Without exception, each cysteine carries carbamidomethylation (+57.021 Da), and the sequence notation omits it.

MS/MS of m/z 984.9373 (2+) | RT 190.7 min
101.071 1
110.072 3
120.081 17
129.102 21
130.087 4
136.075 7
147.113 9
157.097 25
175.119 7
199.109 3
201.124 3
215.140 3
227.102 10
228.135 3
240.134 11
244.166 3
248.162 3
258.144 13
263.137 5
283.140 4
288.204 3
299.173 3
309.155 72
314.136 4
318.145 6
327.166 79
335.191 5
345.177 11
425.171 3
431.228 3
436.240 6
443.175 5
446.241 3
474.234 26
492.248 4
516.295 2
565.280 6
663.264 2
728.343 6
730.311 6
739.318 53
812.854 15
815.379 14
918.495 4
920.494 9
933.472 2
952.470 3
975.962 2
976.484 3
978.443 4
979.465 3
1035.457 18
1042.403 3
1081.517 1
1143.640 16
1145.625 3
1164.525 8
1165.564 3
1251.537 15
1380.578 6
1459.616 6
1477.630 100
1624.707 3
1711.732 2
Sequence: [Carbamyl]-ITSFPESEGYSYETSTK
Reliability: very high, 99%
Elemental formula: C86H125N19O34
Theoretical neutral mass: 1967.8636 Da
Cleavages seen: 15 of 16
Organism: Homo sapiens
Order not fixed by the main ion series: S7-E8
Fragment ions: 120.081 [immonium F], 129.102 [a1], 130.087 [y1-NH3], 136.075 [immonium Y], 147.113 [y1], 157.097 [b1], 199.109 [int. PE-CO], 227.102 [int. PE], 240.134 [b2-H2O], 248.162 [y2], 258.144 [b2], 314.136 [int. PES], 327.166 [b3-H2O], 335.191 [y3], 345.177 [b3], 436.240 [y4], 443.175 [int. PESE], 474.234 [b4-H2O], 492.248 [b4], 565.280 [y5], 663.264 [int. PESEGY], 728.343 [y6], 730.311 [y13-H2O 2+], 739.318 [y13 2+], 812.854 [y14 2+], 815.379 [y7], 978.443 [y8], 1035.457 [y9], 1251.537 [y11], 1380.578 [y12], 1459.616 [y13-H2O], 1477.630 [y13], 1624.707 [y14], 1711.732 [y15]

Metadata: The biological source of the sample is Homo sapiens. The sample: material: cell line; strain: 59M. Protease: trypsin. Fragmentation mode: HCD.